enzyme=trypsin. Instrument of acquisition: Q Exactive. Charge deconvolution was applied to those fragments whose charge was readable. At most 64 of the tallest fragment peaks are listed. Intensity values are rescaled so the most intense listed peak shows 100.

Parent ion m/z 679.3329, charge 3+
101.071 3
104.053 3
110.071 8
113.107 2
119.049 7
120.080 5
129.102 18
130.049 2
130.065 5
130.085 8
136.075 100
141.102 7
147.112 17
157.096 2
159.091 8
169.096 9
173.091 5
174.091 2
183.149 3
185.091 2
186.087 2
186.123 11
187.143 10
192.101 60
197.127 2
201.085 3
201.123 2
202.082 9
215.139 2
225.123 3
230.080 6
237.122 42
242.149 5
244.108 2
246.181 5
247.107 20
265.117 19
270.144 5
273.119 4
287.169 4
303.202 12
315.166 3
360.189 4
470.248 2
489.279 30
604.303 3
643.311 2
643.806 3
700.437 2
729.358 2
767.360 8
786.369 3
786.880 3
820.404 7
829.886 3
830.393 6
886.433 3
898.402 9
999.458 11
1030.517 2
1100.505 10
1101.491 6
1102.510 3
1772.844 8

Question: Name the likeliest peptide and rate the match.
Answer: {"YTLSNATK[Carbamidomethyl]TTMYDWGVK": "probable, 90%"}

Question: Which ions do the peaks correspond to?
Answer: y1 147.112 | y2 246.181 | y3 303.202 | y4 489.279 | y5 604.303 | y6 767.360 | y7 898.402 | y8 999.458 | y9 1100.505 | y10^2 643.311 | y12^2 729.358 | y13^2 786.369 | y14^2 829.886 | y15^2 886.433 | b2 265.117 | y1-18 129.102 | y1-17 130.085 | b2-18 247.107 | b3-18 360.189 | a2 237.122 | GV internal 157.096 | AT internal 173.091 | NA internal 186.087 | TL-28 internal 187.143 | TL-18 internal 197.127 | LS internal 201.123 | SN internal 202.082 | TL internal 215.139 | WG internal 244.108 | SNA internal 273.119 | TK[Carbamidomethyl] internal 287.169 | LSN internal 315.166 | immonium M 104.053 | immonium Y 136.075 | immonium W 159.091

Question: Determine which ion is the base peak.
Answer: That peak, m/z 136.075, is immonium Y: the immonium ion of tyrosine.